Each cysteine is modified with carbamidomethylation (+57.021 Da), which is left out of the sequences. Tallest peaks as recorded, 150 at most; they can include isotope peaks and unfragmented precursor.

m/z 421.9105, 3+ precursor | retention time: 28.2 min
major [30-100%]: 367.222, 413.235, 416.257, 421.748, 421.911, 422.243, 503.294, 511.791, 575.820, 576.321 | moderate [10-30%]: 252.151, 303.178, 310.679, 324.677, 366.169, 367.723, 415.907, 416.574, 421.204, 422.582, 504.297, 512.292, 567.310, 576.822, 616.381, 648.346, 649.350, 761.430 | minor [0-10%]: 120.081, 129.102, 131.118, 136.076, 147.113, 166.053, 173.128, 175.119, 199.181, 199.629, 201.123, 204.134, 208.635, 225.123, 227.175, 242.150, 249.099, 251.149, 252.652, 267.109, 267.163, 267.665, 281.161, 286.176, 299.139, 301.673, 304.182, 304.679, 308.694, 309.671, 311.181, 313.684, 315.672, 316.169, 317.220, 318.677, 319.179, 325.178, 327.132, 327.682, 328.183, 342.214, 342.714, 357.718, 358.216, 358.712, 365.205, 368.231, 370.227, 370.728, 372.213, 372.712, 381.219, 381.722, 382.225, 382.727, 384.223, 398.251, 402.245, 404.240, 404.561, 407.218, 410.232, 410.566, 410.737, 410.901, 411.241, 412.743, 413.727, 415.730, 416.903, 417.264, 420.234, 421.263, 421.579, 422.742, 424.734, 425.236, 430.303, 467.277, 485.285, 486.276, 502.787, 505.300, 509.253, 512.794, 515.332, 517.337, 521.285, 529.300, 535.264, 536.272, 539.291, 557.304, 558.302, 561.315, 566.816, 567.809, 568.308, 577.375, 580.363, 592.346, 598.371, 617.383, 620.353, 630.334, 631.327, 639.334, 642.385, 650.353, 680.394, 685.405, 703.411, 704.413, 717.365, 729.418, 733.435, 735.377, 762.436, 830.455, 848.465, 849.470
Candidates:
  LQRYSLSLQR: very strong
Mass error: +0.1 ppm; Matched intensity: 65%; Cleavages seen: 9 of 9; Precursor neutral mass: 1262.710 Da; Residues whose order the peaks leave open: none
Peak annotations: 175.119 y1 | 303.178 y2 | 416.257 y3 | 208.635 y3^2 | 503.294 y4 | 252.151 y4^2 | 616.381 y5 | 308.694 y5^2 | 703.411 y6 | 511.791 y8^2 | 575.820 y9^2 | 242.150 b2 | 398.251 b3 | 199.629 b3^2 | 561.315 b4 | 281.161 b4^2 | 648.346 b5 | 324.677 b5^2 | 761.430 b6 | 381.219 b6^2 | 848.465 b7 | 424.734 b7^2 | 485.285 y4-H2O | 598.371 y5-H2O | 685.405 y6-H2O | 502.787 y8-H2O^2 | 566.816 y9-H2O^2 | 567.310 y9-NH3^2 | 225.123 b2-NH3 | 630.334 b5-H2O | 315.672 b5-H2O^2 | 372.213 b6-H2O^2 | 830.455 b7-H2O | 415.730 b7-H2O^2 | 620.353 a5 | 733.435 a6 | 415.907 precursor-H2O^3 | 421.911 precursor^3 | 173.128 int. SL-CO | 201.123 int. SL | 535.264 int. QRYS | 136.076 imm Y | 252.652 y4^2 isotope | 304.182 y2 isotope | 325.178 b5^2 isotope | 372.712 b6-H2O^2 isotope | 381.722 b6^2 isotope | 382.225 b6^2 2nd isotope | 382.727 b6^2 3rd isotope | 417.264 y3 isotope | 422.243 precursor^3 isotope | 425.236 b7^2 isotope | 504.297 y4 isotope | 505.300 y4 2nd isotope | 512.292 y8^2 isotope | 512.794 y8^2 2nd isotope | 536.272 int. QRYS isotope | 567.809 y9-NH3^2 isotope | 568.308 y9-NH3^2 2nd isotope | 576.321 y9^2 isotope | 576.822 y9^2 2nd isotope | 617.383 y5 isotope | 649.350 b5 isotope | 650.353 b5 2nd isotope | 704.413 y6 isotope | 762.436 b6 isotope | 849.470 b7 isotope

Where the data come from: Fragment ions were generated by HCD. Sample: chemically synthesised peptides.